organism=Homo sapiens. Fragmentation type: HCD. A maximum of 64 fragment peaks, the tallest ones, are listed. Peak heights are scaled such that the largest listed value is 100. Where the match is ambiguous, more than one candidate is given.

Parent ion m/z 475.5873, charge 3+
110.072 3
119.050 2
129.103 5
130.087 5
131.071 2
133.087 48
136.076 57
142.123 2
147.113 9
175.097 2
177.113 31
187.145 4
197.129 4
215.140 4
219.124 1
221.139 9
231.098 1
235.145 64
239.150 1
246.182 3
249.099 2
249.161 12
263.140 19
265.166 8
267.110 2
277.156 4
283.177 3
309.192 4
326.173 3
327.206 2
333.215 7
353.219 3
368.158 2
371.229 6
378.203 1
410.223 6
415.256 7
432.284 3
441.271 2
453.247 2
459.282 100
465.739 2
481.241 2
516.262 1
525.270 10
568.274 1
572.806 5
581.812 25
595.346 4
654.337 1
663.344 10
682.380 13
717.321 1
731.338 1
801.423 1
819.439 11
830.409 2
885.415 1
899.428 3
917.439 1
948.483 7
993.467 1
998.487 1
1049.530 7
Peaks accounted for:
- 147.113: y1
- 246.182: y2
- 333.215: y3
- 432.284: y4
- 595.346: y5
- 682.380: y6
- 819.439: y7
- 410.223: y7++
- 948.483: y8
- 1049.530: y9
- 525.270: y9++
- 581.812: y10++
- 663.344: y11++
- 263.140: b2
- 830.409: b7
- 993.467: b8
- 129.103: y1-H2O
- 130.087: y1-NH3
- 415.256: y4-NH3
- 801.423: y7-H2O
- 465.739: y8-H2O++
- 516.262: y9-H2O++
- 572.806: y10-H2O++
- 654.337: y11-H2O++
- 235.145: a2
- 187.145: internal-IT-CO
- 197.129: internal-IT-H2O
- 215.140: internal-IT
- 231.098: internal-TE
- 249.099: internal-EH-H2O
- 249.161: internal-YI-CO
- 267.110: internal-EH
- 277.156: internal-YI
- 368.158: internal-TEH
- 378.203: internal-YIT
- 481.241: internal-ITEH
- 110.072: imm H
- 136.076: imm Y
Assignment: VYITEHSYVSVK (0.99)
Modified residues: none
Calculated monoisotopic mass: 1423.7347 Da
Backbone bonds with an ion: 11 of 11
Species: Homo sapiens
Neutral mass: 1423.740 Da
Residues whose order the peaks leave open: none